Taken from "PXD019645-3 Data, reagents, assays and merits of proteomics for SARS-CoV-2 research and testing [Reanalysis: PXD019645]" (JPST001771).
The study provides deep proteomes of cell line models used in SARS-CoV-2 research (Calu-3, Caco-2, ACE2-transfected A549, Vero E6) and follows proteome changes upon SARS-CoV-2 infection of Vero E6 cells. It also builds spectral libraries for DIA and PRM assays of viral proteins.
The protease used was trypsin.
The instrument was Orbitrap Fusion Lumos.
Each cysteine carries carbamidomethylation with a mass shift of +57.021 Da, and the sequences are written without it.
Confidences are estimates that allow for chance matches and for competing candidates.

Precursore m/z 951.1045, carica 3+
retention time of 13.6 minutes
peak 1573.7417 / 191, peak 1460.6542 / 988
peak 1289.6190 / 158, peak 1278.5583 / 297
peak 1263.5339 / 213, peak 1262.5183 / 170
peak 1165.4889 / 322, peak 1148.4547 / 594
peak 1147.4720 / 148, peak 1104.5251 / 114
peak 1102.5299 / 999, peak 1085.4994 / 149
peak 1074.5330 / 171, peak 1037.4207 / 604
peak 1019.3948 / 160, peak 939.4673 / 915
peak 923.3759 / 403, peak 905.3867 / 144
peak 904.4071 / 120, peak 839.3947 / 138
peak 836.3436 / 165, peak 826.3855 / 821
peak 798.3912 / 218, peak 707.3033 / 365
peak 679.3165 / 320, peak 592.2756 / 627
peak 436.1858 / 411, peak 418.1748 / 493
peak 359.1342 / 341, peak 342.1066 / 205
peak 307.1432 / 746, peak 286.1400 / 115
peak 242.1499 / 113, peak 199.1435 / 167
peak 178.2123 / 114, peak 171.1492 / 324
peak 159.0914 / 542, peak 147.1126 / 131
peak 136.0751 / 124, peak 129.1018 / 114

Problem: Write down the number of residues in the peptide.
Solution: The peptide has 24 residues.

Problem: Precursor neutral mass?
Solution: 2850.292 Da, which is the difference m/z − 1.00728 multiplied by 3.

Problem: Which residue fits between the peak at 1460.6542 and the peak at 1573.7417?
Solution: The gap comes to 113.0875. The residue that fits is leucine or isoleucine (L/I), residue mass 113.0841.

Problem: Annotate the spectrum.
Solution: 129.1018 y1-H2O, 136.0751 immonium Y, 147.1126 y1, 159.0914 immonium W, 171.1492 a2, 199.1435 b2, 242.1499 int. IQ, 286.1400 int. GDI, 307.1432 y2, 359.1342 int. WGD, 418.1748 y3-H2O, 436.1858 y3, 592.2756 y5, 679.3165 b6, 707.3033 y6, 798.3912 a7, 826.3855 b7, 836.3436 y7, 923.3759 y8, 939.4673 b8, 1037.4207 y9, 1074.5330 a9, 1085.4994 b9-NH3, 1102.5299 b9, 1147.4720 y10-H2O, 1148.4547 y10-NH3, 1278.5583 y11, 1460.6542 b12, 1573.7417 b13

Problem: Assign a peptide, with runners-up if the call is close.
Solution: VVNNDHFLYWGDIIQNSEDGVECK [99%]